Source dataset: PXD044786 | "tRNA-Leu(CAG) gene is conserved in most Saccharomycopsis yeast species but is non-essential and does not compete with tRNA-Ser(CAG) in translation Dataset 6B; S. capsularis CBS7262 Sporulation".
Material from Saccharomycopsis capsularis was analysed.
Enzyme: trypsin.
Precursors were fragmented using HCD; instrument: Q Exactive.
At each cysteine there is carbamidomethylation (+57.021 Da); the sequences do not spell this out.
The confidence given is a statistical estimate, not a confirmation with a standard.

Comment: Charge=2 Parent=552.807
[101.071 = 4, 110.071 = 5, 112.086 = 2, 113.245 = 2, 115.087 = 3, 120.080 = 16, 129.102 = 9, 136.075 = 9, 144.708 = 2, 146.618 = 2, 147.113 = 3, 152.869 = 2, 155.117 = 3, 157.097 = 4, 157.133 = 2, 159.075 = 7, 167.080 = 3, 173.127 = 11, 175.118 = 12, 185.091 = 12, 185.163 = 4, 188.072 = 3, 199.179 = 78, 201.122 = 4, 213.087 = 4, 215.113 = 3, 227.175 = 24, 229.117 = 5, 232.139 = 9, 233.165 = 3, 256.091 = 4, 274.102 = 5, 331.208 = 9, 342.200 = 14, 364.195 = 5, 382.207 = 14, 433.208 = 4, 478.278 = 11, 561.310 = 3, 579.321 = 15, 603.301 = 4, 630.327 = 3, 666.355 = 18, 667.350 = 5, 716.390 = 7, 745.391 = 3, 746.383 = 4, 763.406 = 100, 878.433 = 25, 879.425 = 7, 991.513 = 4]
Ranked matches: {"LLDPSTFVGR": "secure, 99%"}
Mods: none
Chemical formula: C50H81N13O15
Calculated monoisotopic mass: 1103.5975 Da
Explained intensity: 80%
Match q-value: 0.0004
Protein match: Adenylosuccinate lyase (DASC09_011580, A0AAV5QGE6)
Residues the ladder does not order: none
Interpreted peaks: 763.41 y7, 199.18 a2, 878.43 y8, 227.18 b2, 666.36 y6, 120.08 immonium F, 579.32 y5, 342.20 b3, 382.21 y7²⁺, 185.09 int(PS), 175.12 y1, 478.28 y4, 331.21 y3, 232.14 y2, 129.10 int(VG-CO), 229.12 int(LD), 213.09 int(DP), 201.12 int(LD-CO), 991.51 y9, 157.10 int(VG), 746.38 y7-NH3, 433.21 int(PSTF), 215.11 y2-NH3, 745.39 y7-H2O, 561.31 y5-H2O, 167.08 int(PS-H2O), 112.09 immonium R-NH3